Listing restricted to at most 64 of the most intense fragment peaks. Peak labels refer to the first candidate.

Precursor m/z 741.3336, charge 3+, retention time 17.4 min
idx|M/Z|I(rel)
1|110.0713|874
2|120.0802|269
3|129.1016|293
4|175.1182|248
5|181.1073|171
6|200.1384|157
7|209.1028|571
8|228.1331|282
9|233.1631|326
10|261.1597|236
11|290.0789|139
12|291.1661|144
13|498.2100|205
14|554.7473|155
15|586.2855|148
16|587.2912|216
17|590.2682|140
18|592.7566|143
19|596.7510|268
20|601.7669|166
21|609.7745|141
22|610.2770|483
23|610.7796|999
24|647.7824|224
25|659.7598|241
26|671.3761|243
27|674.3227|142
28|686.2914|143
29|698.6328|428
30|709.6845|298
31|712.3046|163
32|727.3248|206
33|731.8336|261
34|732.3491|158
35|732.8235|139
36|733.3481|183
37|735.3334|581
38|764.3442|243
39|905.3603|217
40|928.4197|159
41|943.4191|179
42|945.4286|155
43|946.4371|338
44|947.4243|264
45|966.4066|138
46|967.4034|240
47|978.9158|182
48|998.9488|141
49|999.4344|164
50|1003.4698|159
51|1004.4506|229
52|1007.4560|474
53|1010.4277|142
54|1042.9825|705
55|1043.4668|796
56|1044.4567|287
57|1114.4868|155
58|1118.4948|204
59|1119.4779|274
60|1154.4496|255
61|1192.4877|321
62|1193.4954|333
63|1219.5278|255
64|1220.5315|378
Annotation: 291.1661 = y3+ +SGK, 928.4197 = y9+, 1043.4668 = y10+ +D, 1114.4868 = y11+ +A, 1007.4560 = y18++, 1042.9825 = y19++ +A, 209.1028 = b2+ +HA, 498.2100 = b8++, 554.7473 = b9++ +L, 590.2682 = b10++ +A, 647.7824 = b11++ +D, 966.4066 = b17++, 129.1016 = y1-H2O+, 727.3248 = y14-H2O++, 998.9488 = y18-NH3++, 733.3481 = b6-H2O+, 181.1073 = a2+, 735.3334 = precursor-H2O+++, 110.0713 = imm(H)
Best hit: HAEQERDELADEITNSASGK, carrying a sodium ion in place of a proton (+21.982 Da) at an undetermined site
Certainty: possible

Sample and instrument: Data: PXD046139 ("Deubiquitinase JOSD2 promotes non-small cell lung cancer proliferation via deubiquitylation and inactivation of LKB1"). Sample species: Homo sapiens. Conditions of this sample: material: cell lysate affinity pull-down. Protease: trypsin. Instrument used: Q Exactive Plus. Fragmentation used: HCD.